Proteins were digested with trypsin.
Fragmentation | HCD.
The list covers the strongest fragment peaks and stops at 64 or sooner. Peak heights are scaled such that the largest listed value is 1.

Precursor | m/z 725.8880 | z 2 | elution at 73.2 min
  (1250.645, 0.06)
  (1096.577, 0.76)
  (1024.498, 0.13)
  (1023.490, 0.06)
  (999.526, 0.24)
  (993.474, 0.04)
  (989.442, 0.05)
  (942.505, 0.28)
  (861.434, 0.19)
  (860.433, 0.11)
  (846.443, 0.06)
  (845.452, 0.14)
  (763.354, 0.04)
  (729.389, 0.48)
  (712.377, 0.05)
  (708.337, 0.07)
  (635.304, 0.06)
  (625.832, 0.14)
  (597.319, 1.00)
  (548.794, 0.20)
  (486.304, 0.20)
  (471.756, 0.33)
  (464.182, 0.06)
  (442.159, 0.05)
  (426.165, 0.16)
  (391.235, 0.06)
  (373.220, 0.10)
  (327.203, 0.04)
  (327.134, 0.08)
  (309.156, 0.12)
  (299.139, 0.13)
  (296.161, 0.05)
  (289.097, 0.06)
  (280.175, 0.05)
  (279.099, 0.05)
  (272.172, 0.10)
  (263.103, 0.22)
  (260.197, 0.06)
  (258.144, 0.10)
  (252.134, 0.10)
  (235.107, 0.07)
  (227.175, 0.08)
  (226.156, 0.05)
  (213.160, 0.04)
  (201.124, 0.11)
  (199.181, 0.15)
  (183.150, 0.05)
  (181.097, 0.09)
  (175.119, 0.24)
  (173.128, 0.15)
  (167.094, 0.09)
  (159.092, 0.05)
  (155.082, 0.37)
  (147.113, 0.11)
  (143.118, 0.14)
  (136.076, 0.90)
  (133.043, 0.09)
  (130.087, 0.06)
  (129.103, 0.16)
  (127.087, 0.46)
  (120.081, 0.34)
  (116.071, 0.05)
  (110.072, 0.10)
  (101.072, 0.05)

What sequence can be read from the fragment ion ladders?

For precursor m/z 725.8880 and charge 2+: neutral mass 1449.761 Da.

y ions in order from the C-terminus, measured from water plus a proton (19.018):
y1 175.119: +156.101 = R
y2 272.172: +97.053 = P
y3 373.220: +101.048 = T
y4 486.304: +113.084 = L/I
y ion 845.452: +359.148 = residues not identified by this step
y ion 942.505: +97.053 = P
y ion 999.526: +57.021 = G
y ion 1096.577: +97.051 = P
y ion 1250.645: +154.068 = a gap that fits G + P (order open)
MH+ - last y ion: 200.12 = a gap that fits L/I + S, or T + V (order open)

b series (read from the N-terminus; start 1.007, a proton):
b2 201.124: +200.117 = a gap that fits L/I + S, or T + V (order open)
b3 258.144: +57.020 = G

Given the precursor mass, the b ion at 258.144 and the y ion at 1096.577 break bonds that are 97.06 apart: P

The steps fix <200.117>GPPGP<359.148>LTPR, where a mass stands for residues that they leave open. L stands for leucine or isoleucine, which have the same mass.

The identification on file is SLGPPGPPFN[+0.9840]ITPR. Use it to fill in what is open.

200.117: SL, 200.116 by calculation
359.148: PFN[+0.9840], 359.148 by calculation
The whole peptide comes to 1449.762 Da, against 1449.761 measured.

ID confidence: very likely
Fragment ions: 120.081 (F immonium); 127.087 (internal GP-CO); 155.082 (internal GP); 173.128 (a2); 175.119 (y1); 201.124 (b2); 235.107 (internal FN[+0.9840]-CO); 252.134 (internal GPP); 258.144 (b3); 263.103 (internal FN[+0.9840]); 272.172 (y2); 309.156 (internal GPPG); 373.220 (y3); 471.756 (y8^2+); 486.304 (y4); 548.794 (y10^2+); 597.319 (y11^2+); 625.832 (y12^2+); 845.452 (y7); 942.505 (y8); 999.526 (y9); 1096.577 (y10); 1250.645 (y12)